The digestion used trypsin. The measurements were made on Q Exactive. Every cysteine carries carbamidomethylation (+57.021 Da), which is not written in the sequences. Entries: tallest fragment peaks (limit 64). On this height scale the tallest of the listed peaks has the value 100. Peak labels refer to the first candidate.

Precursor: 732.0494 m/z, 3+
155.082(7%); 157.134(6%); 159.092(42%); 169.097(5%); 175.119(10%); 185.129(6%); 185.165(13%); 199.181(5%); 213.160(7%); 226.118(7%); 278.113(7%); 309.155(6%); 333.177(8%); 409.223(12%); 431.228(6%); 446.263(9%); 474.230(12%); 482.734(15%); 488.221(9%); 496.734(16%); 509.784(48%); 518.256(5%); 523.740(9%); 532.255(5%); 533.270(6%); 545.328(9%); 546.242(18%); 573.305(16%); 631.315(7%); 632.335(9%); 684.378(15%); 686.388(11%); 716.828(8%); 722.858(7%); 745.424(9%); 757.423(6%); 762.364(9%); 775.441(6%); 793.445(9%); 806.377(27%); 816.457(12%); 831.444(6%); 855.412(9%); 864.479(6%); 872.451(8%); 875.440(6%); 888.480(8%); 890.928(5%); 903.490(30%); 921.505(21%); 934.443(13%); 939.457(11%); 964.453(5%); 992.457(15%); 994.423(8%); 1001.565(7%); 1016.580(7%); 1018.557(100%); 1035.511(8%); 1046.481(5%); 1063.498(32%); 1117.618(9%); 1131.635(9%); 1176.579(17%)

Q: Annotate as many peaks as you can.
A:
internal PG: 155.08
internal AL-CO: 157.13
imm(W): 159.09
internal AP: 169.10
internal AL: 185.13
internal VI-CO: 185.17
internal VI: 213.16
internal PGA: 226.12
b6-H2O++: 309.16
y3+: 333.18
b4+: 409.22
y4+: 446.26
b9-NH3++: 488.22
b9++: 496.73
y10++: 509.78
b10-NH3++: 523.74
b10++: 532.26
y5+: 545.33
internal PGATFV: 573.31
y7-H2O+: 775.44
y7+: 793.45
b8+: 806.38
y8+: 864.48
y9-H2O+: 903.49
y9+: 921.51
b9+: 992.46
y10+: 1018.56
b10-NH3+: 1046.48
b10+: 1063.50
y11+: 1131.64
b11+: 1176.58

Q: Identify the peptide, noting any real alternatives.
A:
1. VTHAPEGNWALPGATFVIADK	almost certain